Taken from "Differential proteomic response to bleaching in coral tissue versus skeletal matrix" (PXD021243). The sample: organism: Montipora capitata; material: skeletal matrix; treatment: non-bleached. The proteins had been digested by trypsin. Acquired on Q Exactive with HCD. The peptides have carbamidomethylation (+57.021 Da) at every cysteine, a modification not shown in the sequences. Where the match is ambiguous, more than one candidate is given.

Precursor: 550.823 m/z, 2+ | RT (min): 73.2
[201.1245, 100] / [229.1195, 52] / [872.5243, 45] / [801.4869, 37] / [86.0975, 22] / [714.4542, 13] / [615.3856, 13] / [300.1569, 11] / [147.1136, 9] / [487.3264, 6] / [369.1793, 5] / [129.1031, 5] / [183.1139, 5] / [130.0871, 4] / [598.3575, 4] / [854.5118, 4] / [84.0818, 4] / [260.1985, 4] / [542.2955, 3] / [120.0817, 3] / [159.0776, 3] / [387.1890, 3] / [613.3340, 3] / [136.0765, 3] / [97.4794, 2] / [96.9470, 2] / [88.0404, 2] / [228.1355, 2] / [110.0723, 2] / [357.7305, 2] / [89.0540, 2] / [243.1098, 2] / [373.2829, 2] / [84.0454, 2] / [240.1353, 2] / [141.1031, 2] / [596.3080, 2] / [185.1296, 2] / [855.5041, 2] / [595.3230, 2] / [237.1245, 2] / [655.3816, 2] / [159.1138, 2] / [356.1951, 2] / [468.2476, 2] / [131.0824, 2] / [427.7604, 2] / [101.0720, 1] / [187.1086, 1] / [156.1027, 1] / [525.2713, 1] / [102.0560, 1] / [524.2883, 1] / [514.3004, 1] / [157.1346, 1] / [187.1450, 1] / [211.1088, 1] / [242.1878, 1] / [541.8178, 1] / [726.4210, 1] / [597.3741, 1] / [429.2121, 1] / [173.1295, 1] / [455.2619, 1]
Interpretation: DLASVQNLLK, 0.99
PTMs: none
Intensity explained: 89%
Bonds covered: 8 of 9
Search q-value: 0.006
Precursor neutral mass: 1099.631 Da
Annotation: 84.0454 [immonium Q-NH3], 84.0818 [immonium K-NH3], 86.0975 [immonium L/I], 88.0404 [a1], 101.0720 [immonium Q], 129.1031 [y1-H2O], 130.0871 [y1-NH3], 131.0824 [AS-CO internal], 147.1136 [y1], 157.1346 [LA-CO internal], 159.0776 [AS internal], 159.1138 [SV-CO internal], 185.1296 [LA internal], 187.1086 [SV internal], 201.1245 [a2], 211.1088 [b2-H2O], 228.1355 [VQ internal], 229.1195 [b2], 242.1878 [y2-H2O], 243.1098 [QN internal], 260.1985 [y2], 300.1569 [b3], 356.1951 [QNL internal], 357.7305 [y6^2], 369.1793 [b4-H2O], 373.2829 [y3], 387.1890 [b4], 427.7604 [y8-H2O^2], 429.2121 [SVQN internal], 455.2619 [VQNL internal], 468.2476 [b5-H2O], 487.3264 [y4], 541.8178 [precursor-H2O^2], 596.3080 [b6-H2O], 598.3575 [y5-NH3], 615.3856 [y5], 714.4542 [y6], 801.4869 [y7], 854.5118 [y8-H2O], 855.5041 [y8-NH3], 872.5243 [y8]